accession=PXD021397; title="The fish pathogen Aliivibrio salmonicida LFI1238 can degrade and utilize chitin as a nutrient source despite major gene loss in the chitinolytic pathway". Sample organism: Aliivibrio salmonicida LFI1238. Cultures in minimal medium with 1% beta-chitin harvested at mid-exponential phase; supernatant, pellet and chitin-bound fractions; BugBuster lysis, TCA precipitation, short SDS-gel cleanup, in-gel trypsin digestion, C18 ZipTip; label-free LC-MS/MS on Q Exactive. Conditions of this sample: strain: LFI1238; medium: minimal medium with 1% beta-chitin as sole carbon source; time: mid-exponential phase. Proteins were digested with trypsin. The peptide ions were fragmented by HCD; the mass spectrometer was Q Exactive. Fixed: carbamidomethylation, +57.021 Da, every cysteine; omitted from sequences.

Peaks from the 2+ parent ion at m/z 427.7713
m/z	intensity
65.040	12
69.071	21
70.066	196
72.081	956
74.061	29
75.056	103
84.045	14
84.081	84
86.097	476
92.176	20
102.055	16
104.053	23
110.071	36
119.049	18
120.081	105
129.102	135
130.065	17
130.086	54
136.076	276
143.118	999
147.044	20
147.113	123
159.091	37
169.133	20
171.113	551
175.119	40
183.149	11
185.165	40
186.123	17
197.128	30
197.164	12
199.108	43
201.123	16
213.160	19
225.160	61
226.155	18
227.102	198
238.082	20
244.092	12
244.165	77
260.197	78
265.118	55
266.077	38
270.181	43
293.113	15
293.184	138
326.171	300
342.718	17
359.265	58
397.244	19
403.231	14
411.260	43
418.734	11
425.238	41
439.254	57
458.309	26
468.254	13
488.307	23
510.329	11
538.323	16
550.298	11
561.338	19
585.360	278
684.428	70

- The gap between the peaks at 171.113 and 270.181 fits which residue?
  The distance between the peaks is 99.068, which fits the residue mass of valine (V), 99.068.

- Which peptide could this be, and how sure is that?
  GIVPEVIK - secure

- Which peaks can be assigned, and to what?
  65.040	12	?
69.071	21	?
70.066	196	imm. P
72.081	956	imm. V
74.061	29	?
75.056	103	?
84.045	14	imm. E-H2O
84.081	84	imm. K-NH3
86.097	476	imm. L/I
92.176	20	?
102.055	16	imm. E
104.053	23	?
110.071	36	?
119.049	18	?
120.081	105	?
129.102	135	y1-H2O
130.065	17	?
130.086	54	y1-NH3
136.076	276	?
143.118	999	a2
147.044	20	?
147.113	123	y1
159.091	37	?
169.133	20	internal VP-CO
171.113	551	b2
175.119	40	?
183.149	11	?
185.165	40	internal IV-CO
186.123	17	?
197.128	30	internal VP
197.164	12	?
199.108	43	internal PE-CO
201.123	16	?
213.160	19	internal IV
225.160	61	?
226.155	18	?
227.102	198	internal PE
238.082	20	?
244.092	12	?
244.165	77	?
260.197	78	y2
265.118	55	?
266.077	38	?
270.181	43	b3
293.113	15	?
293.184	138	y5++
326.171	300	internal VPE
342.718	17	y6++
359.265	58	y3
397.244	19	?
403.231	14	?
411.260	43	?
418.734	11	?
425.238	41	internal VPEV
439.254	57	internal IVPE
458.309	26	?
468.254	13	?
488.307	23	y4
510.329	11	?
538.323	16	?
550.298	11	?
561.338	19	?
585.360	278	y5
684.428	70	y6

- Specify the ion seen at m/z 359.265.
  m/z 359.265: y3, the last 3 residues (VIK), charge 1+.

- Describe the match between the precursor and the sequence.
  The theoretical m/z is 427.7709, which gives an error of +0.9 ppm.

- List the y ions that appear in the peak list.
  y1, y2, y3, y4, y5 and y6.

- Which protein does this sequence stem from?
  Arsenate reductase (VSAL_I2385, B6EJT8), residues 25 to 32.